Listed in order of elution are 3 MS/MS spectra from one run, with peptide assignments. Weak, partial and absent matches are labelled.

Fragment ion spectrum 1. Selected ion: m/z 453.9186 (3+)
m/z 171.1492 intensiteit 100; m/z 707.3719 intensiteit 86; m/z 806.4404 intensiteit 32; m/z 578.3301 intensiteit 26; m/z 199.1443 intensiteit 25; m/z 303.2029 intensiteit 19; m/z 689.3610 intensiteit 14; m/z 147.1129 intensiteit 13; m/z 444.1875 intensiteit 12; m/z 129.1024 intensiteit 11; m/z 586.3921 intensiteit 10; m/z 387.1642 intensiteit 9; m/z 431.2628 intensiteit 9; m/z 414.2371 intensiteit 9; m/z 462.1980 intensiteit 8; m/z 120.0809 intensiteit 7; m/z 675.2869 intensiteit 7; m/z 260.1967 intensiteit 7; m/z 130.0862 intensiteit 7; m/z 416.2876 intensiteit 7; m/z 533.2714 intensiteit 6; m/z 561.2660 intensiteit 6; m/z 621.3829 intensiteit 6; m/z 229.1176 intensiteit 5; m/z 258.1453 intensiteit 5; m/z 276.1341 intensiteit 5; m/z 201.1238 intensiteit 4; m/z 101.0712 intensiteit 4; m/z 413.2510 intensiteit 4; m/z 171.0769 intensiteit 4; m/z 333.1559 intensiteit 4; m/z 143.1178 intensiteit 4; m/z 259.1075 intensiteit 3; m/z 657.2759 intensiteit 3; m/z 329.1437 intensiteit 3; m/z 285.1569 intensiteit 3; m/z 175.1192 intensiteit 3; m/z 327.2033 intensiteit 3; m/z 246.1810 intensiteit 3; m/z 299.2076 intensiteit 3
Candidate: (+43.01)-DMRQTVAVGVIK [very low, 35%]; or something unlisted [moderate, 65%]
Peak labels:
101.0712 imm(Q)
129.1024 y1-H2O
130.0862 y1-NH3
147.1129 y1
260.1967 y2
329.1437 b5-H2O^2+
416.2876 y4
586.3921 y6
657.2759 b5-H2O
675.2869 b5

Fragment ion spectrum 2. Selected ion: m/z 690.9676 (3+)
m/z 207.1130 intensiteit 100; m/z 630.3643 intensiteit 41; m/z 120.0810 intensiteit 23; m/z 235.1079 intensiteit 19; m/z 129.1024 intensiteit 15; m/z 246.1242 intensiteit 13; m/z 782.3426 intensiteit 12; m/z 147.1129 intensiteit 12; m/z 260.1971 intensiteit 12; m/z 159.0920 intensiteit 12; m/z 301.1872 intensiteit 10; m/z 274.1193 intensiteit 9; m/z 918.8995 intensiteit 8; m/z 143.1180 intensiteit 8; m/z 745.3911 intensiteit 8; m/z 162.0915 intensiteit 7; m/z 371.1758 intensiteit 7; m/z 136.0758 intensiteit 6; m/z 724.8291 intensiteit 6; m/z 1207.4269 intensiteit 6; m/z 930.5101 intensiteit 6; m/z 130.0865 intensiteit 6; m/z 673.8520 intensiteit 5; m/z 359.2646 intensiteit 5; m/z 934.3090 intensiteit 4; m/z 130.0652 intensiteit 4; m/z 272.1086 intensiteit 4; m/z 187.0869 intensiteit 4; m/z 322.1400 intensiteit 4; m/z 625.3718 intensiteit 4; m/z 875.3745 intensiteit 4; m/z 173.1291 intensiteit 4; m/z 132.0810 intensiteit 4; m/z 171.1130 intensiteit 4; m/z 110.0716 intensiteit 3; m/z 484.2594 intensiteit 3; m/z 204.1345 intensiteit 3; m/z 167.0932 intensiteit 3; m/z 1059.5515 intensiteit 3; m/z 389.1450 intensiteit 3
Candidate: none found

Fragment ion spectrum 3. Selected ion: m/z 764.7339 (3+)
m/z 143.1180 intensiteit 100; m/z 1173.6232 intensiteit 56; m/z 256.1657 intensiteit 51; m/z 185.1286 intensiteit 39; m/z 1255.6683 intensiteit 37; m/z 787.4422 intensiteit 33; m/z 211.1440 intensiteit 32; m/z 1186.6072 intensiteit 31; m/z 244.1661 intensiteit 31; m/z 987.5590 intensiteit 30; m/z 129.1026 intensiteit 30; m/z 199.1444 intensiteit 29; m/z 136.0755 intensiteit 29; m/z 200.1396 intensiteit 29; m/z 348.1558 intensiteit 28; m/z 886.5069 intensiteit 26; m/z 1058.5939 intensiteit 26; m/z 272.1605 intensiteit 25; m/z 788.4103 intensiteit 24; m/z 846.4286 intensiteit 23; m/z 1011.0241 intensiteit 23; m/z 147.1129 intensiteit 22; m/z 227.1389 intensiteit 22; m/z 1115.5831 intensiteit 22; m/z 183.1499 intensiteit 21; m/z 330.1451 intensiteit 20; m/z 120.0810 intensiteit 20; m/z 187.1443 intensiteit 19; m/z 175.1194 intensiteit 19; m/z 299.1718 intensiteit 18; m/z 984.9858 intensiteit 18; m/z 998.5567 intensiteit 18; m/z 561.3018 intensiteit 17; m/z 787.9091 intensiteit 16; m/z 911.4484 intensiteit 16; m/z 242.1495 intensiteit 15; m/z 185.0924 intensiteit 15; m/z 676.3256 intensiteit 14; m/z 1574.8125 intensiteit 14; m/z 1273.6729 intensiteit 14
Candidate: (+57.02)-ITPSYVAFTPEGERLIGDAAK [very low, 35%]; or something unlisted [moderate, 65%]
Peak labels:
120.0810 imm(F)
129.1026 y1-H2O
136.0755 imm(Y)
143.1180 a1
147.1129 y1
200.1396 y2-H2O
244.1661 a2
272.1605 b2
330.1451 int. PSY-H2O
348.1558 int. PSY
787.9091 y15^2+
788.4103 y15^2+ 13C
1011.0241 y19^2+
1255.6683 y12
1574.8125 y15

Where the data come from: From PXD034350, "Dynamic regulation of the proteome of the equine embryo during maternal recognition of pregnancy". The biological source of the sample is Equus caballus. The study examines how the proteome and transcriptome of the equine embryo change during maternal recognition of pregnancy. Embryos were collected by uterine flushing from mares on days 10 to 13 after ovulation, and proteins were compared mainly between small (≤5 mm) and large (≥7 mm) embryos. Embryo samples concentrated on 10K Amicon filters, short SDS-PAGE, in-gel reduction, alkylation, LysC and trypsin digestion; nano-LC on a 50 cm C18 EasySpray column coupled to a Q Exactive HF-X, data-dependent acquisition, MaxQuant analysis. Enzyme: trypsin. Fragmentation: HCD.